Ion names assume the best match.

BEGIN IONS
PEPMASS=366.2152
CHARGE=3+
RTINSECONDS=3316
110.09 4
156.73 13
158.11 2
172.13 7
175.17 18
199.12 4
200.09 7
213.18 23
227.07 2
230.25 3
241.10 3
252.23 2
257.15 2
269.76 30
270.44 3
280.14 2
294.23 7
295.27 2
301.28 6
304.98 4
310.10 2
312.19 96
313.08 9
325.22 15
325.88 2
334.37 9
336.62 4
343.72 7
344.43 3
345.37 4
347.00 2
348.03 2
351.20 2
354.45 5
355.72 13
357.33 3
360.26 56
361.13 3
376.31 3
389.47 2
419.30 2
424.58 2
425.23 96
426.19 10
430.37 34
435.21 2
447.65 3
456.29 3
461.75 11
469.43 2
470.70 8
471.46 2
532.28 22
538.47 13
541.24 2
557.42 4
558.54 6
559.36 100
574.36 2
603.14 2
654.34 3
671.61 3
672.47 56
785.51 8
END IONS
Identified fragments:
m/z 110.09: immonium H
m/z 156.73: y2++
m/z 175.17: y1
m/z 213.18: y3++
m/z 269.76: y4++
m/z 294.23: y2-H2O
m/z 312.19: y2
m/z 325.22: y5-H2O++
m/z 334.37: y5++
m/z 360.26: parent-H2O+++
m/z 425.23: y3
m/z 426.19: y3 isotope
m/z 430.37: b2
m/z 461.75: b6++
m/z 538.47: y4
m/z 559.36: b3
m/z 672.47: b4
m/z 785.51: b5
Putative peptide: [TMT6plex]-EAELLHR
Match probability: 99%
Monoisotopic mass: 1095.6239 Da
Mass error: -0.2 ppm
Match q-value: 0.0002
Observed mass: 1095.624 Da
Stretches of unproven order: E1-A2

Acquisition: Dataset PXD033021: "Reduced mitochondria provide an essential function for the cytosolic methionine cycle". Derived from Paratrimastix pyriformis. Recorded for this sample: material: cells; tmt channels: differential centrifugation subcellular fractions (LOPIT). Proteins were cut into peptides with trypsin. Fragment spectra were generated by CID and measured on Orbitrap Fusion. Expect fragment mass errors of up to 0.5 m/z.